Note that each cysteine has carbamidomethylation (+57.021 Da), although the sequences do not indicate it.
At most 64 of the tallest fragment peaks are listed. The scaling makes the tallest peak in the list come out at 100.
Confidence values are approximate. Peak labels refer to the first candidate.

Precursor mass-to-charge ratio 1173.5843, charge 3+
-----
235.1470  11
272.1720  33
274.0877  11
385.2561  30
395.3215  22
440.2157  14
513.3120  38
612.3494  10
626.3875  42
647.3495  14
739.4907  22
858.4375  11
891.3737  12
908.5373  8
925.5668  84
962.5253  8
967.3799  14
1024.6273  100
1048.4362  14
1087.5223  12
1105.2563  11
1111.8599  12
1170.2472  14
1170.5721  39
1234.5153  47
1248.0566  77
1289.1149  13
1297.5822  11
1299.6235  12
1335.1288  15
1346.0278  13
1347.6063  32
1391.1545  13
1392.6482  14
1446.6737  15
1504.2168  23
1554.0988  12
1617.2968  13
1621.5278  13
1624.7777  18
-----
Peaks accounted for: 272.1720 = y(2) +PR | 385.2561 = y(3) +L | 513.3120 = y(4) +Q | 626.3875 = y(5) +I | 739.4907 = y(6) +L | 925.5668 = y(7) +W | 1024.6273 = y(8) +V | 1048.4362 = b(9) | 1234.5153 = b(10) +W | 1347.6063 = b(11) +I | 1446.6737 = b(12) +V | 908.5373 = y(7)-17
Best hit: MSEWDQLASWIVNNDLYSENVVWLIQLPR [0.90]
Modified residues: none | Molecular formula: C161H240N40O47S | Calculated mass: 3517.7340 Da | Precursor error: -0.8 ppm | Matched intensity: 50% | Protein: AMP deaminase (AMPD, O80452) | Position in protein: 521-549 | Protein's organism: Arabidopsis thaliana

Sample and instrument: This one is from Arabidopsis thaliana. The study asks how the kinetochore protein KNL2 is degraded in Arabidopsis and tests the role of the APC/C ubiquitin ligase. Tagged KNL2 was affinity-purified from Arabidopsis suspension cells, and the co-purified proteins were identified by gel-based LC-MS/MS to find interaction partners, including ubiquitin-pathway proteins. Sample details: extract: IgG bead affinity purification, in-gel tryptic digest. For digestion, trypsin was used. Spectra from maXis.